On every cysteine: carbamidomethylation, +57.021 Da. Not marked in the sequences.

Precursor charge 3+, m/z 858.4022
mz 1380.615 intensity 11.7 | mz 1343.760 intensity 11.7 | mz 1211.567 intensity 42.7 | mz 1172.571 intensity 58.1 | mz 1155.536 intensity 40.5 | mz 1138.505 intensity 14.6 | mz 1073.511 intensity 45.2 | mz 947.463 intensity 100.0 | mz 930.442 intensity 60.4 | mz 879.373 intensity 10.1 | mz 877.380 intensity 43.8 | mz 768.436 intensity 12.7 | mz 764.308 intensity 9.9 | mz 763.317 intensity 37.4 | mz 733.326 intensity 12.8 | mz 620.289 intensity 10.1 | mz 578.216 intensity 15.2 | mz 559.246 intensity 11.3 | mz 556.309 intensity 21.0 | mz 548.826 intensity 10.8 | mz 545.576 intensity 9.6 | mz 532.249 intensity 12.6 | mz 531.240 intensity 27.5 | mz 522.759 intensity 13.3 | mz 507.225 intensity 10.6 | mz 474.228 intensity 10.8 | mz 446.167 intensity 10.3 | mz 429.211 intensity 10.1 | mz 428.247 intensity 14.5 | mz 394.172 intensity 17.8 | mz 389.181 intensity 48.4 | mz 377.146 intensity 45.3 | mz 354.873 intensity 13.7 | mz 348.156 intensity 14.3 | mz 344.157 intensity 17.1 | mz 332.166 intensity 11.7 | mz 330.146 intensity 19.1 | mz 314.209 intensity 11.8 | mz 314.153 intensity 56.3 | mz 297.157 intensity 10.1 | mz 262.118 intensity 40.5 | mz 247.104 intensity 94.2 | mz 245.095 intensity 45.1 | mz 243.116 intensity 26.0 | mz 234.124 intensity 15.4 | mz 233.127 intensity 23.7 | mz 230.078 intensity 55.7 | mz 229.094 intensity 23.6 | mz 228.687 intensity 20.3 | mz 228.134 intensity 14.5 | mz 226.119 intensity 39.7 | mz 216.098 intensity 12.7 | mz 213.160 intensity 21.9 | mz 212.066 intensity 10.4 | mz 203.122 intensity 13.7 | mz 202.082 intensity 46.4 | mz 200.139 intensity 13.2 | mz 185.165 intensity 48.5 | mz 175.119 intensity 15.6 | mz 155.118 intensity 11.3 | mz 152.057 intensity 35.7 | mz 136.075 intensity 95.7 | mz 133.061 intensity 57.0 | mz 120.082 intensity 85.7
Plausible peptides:
1) VITNQYNNPAGLYSSENISNFNN [0.90]
Modifications: none | Molecular formula: C111H165N31O40 | Calculated monoisotopic mass: 2572.1830 Da | Bonds covered: 9 of 22 | From protein: PDZ and LIM domain protein 1 (PDLIM1, O00151) | Organism: Homo sapiens | Precursor neutral mass: 2572.185 Da | Termini: one end was not made by the enzyme
Peaks accounted for:
- 133.061: y1
- 247.104: y2
- 394.172: y3
- 213.160: b2
- 314.209: b3
- 428.247: b4
- 556.309: b5
- 947.463: b8
- 1172.571: b11
- 229.094: y2-H2O
- 230.078: y2-NH3
- 377.146: y3-NH3
- 578.216: y5-NH3
- 1155.536: b11-NH3
- 185.165: a2
- 200.139: NI-CO internal
- 202.082: SN internal
- 216.098: TN internal
- 226.119: PAG internal
- 228.134: NI internal
- 234.124: NF-CO internal
- 262.118: NF internal
- 344.157: TNQ internal
- 429.211: NISN internal
- 120.082: F immonium
- 136.075: Y immonium

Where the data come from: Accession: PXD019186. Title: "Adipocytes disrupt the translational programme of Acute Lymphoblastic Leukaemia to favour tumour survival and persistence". The sample was sourced from Homo sapiens. Conditions of this sample: strain: Nalm-6; material: leukaemia cells isolated from co-culture; health: acute lymphoblastic leukaemia; medium: RPMI 1640 with 10% FBS; extract: phosphopeptides (TiO2 enrichment). Proteins were digested with trypsin. Measurements were performed with Q Exactive as the instrument.